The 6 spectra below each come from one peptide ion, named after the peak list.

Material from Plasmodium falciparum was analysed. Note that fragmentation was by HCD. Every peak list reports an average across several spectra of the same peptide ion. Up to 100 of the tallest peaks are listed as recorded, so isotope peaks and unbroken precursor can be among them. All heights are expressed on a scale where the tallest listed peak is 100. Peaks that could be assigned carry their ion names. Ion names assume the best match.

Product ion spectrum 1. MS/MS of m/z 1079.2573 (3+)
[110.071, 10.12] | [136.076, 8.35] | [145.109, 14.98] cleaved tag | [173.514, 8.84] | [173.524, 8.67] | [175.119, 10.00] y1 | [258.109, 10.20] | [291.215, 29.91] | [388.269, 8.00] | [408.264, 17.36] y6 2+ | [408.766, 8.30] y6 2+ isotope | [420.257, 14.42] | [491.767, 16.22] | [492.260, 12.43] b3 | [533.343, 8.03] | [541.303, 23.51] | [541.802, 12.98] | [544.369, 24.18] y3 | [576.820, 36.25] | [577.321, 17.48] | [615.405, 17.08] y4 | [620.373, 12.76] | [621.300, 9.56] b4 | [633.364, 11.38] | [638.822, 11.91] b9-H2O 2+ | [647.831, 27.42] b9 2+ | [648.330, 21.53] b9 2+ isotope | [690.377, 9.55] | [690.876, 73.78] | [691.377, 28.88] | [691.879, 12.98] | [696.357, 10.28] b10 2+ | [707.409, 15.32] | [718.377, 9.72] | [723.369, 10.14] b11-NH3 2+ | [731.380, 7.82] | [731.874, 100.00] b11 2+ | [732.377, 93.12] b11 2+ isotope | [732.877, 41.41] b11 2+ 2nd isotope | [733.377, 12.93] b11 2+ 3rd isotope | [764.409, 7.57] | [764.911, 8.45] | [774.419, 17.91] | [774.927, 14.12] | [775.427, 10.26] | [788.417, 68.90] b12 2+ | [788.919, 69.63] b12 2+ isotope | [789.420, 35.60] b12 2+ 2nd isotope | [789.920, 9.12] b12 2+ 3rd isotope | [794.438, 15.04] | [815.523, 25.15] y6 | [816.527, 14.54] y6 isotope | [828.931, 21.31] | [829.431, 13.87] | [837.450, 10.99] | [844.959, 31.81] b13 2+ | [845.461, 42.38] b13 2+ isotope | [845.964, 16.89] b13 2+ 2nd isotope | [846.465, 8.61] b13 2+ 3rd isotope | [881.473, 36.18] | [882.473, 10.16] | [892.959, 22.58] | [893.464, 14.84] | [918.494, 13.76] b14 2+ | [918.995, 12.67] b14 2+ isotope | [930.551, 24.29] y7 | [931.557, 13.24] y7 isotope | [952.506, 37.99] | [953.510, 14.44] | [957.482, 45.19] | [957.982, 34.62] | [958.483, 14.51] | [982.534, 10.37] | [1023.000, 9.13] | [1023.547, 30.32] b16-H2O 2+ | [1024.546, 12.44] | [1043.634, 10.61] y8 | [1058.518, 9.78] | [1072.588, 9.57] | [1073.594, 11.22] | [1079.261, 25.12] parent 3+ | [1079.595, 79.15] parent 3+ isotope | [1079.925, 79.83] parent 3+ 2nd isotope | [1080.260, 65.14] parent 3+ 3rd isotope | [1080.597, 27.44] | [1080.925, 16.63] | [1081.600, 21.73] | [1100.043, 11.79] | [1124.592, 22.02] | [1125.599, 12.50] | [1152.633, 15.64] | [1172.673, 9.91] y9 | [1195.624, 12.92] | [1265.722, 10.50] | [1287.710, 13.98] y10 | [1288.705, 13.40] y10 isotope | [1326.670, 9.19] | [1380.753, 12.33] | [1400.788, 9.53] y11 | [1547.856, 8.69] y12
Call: [+144.1021]-AFEEAEK[+144.1021]NSPAIIFIDEIDSIAPK[+144.1021]R, probability 0.99
Bond coverage: 16 of 24

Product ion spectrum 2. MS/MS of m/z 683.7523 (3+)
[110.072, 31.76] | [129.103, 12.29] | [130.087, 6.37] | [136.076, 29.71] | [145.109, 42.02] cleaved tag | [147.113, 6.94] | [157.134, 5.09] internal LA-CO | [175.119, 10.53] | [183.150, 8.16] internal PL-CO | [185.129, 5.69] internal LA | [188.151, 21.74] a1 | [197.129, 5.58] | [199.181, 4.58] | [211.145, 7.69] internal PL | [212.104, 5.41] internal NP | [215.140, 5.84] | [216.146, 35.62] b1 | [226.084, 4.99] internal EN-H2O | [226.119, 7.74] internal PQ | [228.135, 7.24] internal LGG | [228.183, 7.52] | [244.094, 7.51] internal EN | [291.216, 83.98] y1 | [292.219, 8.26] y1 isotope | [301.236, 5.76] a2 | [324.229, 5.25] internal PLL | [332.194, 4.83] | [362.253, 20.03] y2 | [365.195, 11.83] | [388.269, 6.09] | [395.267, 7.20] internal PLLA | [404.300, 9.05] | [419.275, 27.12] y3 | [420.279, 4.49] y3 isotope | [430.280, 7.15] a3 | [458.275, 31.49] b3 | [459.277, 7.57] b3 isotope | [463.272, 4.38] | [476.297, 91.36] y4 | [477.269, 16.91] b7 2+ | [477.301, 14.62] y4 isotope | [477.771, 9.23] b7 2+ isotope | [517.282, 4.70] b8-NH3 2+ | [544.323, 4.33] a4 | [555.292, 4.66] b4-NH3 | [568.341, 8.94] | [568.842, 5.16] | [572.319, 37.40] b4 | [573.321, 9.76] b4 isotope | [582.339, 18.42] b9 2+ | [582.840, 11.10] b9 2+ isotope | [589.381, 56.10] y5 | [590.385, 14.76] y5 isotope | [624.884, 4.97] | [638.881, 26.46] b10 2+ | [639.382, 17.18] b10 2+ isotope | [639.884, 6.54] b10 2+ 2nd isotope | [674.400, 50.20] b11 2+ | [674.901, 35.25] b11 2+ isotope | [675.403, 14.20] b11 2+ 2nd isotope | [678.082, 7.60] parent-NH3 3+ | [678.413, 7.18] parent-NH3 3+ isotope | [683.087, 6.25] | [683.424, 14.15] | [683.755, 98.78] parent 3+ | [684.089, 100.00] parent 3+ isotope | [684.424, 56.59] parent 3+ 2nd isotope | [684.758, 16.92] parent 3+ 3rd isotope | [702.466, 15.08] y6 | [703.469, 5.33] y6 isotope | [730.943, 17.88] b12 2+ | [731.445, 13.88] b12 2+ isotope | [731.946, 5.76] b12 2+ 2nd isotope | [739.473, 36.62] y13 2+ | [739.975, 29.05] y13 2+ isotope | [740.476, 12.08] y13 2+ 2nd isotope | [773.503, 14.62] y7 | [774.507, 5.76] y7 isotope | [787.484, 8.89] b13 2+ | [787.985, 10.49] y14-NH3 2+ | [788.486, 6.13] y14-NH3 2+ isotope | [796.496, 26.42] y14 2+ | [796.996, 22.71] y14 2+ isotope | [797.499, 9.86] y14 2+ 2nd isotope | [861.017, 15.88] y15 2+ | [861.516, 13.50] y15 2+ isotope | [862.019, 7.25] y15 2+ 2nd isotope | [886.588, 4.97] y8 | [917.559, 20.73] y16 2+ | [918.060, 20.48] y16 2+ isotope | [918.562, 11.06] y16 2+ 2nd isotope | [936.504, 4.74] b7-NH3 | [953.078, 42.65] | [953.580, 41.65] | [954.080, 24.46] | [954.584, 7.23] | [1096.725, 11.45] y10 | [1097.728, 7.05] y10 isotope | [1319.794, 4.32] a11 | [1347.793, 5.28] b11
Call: [+144.1021]-ALENPQRPLLAILGGAK[+144.1021], probability 0.99
Bond coverage: 13 of 16

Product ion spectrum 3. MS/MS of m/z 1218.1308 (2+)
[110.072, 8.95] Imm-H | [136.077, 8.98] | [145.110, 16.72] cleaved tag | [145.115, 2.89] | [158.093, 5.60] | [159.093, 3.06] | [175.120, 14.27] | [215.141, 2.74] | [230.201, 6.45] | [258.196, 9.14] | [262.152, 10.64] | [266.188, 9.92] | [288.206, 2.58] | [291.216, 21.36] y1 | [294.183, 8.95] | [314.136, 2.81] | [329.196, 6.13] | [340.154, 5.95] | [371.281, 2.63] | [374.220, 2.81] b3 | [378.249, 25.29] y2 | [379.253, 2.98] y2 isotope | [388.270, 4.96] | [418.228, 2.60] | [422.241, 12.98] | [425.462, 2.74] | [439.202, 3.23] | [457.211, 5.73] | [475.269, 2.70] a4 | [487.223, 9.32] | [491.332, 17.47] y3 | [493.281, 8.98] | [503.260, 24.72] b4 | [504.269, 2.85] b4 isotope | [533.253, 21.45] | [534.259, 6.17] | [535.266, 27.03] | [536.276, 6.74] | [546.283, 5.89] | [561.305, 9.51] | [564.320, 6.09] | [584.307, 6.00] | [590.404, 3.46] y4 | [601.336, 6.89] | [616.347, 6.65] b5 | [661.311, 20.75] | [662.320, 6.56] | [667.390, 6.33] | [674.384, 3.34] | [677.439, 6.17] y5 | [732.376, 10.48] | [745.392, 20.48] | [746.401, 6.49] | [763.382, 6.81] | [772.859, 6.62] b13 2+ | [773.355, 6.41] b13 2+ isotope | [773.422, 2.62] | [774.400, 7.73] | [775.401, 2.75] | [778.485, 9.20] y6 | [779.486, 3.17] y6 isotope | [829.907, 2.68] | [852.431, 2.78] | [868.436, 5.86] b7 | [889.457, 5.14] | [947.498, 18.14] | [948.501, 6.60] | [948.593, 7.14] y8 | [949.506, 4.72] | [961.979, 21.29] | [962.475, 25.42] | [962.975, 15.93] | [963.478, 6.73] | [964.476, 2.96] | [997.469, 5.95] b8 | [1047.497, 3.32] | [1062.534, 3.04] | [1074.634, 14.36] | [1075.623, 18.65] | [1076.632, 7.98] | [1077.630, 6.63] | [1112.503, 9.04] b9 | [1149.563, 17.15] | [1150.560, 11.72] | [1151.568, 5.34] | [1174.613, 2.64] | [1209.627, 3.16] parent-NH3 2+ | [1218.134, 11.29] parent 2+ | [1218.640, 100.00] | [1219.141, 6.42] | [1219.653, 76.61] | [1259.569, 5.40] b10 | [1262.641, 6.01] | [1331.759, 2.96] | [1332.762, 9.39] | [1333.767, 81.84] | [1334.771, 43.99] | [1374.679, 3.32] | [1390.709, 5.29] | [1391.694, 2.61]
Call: [+144.1021]-GATEIDHEDFVEGITSVLSK[+144.1021], probability 0.99
Bond coverage: 15 of 19

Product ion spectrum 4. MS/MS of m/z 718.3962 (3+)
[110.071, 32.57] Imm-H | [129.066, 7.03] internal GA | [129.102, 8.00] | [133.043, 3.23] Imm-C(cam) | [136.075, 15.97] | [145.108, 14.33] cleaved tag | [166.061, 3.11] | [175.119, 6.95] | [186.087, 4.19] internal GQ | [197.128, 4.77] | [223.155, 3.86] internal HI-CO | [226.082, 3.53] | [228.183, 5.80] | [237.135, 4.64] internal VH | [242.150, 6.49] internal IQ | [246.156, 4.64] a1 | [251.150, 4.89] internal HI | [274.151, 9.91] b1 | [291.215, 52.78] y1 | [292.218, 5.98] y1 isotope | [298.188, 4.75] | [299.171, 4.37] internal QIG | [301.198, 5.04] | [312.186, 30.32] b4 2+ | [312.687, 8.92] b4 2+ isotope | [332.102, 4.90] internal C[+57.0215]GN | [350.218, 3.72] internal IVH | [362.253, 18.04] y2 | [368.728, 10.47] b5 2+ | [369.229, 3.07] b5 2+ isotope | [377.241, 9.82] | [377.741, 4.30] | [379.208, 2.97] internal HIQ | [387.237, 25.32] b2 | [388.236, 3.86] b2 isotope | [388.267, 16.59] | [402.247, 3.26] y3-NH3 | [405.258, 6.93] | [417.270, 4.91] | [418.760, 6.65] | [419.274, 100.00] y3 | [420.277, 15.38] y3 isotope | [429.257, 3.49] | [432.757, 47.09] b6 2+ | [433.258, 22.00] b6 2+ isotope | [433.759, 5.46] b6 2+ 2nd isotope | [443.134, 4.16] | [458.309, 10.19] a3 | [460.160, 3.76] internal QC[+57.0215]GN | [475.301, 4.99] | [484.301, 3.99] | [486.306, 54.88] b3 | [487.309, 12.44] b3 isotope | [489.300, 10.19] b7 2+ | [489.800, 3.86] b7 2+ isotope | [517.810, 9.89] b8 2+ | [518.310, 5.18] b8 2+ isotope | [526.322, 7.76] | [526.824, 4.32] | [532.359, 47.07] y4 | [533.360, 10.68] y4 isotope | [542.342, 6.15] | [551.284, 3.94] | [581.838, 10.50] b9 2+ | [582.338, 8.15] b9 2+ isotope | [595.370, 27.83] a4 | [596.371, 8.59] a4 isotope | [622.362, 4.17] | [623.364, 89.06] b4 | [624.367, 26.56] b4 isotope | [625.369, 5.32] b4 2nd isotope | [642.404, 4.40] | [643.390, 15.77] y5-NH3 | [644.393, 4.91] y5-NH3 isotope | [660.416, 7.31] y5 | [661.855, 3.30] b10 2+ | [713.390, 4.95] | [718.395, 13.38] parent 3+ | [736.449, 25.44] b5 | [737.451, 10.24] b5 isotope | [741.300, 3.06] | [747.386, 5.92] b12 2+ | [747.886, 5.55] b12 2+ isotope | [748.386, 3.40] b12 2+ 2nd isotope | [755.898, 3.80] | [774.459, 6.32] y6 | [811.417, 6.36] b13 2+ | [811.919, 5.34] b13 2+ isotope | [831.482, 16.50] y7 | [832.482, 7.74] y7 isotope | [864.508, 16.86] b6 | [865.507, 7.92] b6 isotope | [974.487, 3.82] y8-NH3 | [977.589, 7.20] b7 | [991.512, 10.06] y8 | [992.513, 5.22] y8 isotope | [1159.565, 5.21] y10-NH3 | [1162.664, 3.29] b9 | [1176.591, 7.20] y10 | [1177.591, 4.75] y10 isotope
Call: [+144.1021]-EIVHIQIGQC[+57.0215]GNQIGAK[+144.1021], probability 0.99
Bond coverage: 16 of 16

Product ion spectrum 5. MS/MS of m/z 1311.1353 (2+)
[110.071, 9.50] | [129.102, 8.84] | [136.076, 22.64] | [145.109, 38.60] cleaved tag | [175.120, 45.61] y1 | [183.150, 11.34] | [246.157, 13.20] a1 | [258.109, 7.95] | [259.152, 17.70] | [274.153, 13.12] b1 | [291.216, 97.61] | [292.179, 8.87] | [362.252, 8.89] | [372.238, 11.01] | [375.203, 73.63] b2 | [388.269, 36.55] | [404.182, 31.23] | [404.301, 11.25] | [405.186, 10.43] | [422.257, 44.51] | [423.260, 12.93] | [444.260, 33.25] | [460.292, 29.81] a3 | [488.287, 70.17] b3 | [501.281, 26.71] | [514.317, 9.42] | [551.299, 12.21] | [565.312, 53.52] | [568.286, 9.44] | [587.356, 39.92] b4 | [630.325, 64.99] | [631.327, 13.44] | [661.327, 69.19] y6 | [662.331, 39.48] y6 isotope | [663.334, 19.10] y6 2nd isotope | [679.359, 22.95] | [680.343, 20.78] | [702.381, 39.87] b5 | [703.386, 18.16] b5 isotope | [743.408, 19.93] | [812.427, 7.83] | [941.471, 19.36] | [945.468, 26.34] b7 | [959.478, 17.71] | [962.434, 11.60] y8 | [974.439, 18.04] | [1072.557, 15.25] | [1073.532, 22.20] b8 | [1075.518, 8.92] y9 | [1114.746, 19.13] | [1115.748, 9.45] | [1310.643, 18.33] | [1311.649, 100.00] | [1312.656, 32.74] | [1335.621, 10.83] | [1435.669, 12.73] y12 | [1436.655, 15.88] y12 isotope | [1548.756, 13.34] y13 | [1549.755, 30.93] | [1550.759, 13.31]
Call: [+144.1021]-ETIVDNEQITMQIWDTAGQER, probability 0.99
Bond coverage: 12 of 20

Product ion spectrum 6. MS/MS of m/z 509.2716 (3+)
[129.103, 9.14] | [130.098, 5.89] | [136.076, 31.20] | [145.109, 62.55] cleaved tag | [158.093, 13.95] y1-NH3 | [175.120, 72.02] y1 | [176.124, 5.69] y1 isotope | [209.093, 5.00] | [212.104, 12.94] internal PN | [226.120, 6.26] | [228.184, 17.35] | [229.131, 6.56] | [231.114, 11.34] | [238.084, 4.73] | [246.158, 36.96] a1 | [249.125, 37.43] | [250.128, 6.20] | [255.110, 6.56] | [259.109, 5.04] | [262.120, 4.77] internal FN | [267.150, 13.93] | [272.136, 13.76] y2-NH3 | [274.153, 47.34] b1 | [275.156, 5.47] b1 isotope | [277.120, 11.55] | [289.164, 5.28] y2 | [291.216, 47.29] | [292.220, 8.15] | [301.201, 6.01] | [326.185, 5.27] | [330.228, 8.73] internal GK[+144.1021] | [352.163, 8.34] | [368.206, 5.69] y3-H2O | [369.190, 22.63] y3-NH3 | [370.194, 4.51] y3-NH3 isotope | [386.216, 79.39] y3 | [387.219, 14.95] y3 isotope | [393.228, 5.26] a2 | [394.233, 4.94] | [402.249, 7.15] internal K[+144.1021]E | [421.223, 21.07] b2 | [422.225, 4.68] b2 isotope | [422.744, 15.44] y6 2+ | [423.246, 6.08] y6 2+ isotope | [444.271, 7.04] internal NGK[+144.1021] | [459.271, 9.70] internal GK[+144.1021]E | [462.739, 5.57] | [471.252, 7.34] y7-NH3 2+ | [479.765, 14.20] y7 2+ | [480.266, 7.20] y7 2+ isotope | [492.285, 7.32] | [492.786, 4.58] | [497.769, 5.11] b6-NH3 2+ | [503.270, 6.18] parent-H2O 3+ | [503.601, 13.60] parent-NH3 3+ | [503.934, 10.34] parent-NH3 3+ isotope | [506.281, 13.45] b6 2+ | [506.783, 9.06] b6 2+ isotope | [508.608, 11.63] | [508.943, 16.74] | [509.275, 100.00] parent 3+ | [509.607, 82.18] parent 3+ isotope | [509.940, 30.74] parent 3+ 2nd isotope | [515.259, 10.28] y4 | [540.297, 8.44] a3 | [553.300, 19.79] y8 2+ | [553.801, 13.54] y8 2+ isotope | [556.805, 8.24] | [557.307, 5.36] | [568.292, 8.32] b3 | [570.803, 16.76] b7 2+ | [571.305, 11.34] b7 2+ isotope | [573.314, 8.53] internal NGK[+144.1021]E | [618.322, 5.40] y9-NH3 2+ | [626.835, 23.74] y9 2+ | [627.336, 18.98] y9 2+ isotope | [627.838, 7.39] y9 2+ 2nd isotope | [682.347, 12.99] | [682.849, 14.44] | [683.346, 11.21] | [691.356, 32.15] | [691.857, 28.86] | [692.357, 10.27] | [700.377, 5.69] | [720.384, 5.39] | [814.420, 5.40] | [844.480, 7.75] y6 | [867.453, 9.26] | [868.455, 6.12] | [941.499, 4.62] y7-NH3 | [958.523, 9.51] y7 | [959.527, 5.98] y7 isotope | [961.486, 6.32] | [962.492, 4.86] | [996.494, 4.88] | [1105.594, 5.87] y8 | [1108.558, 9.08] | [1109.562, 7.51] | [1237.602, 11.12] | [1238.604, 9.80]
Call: [+144.1021]-EFFNGK[+144.1021]EPNR, probability 0.99
Bond coverage: 8 of 9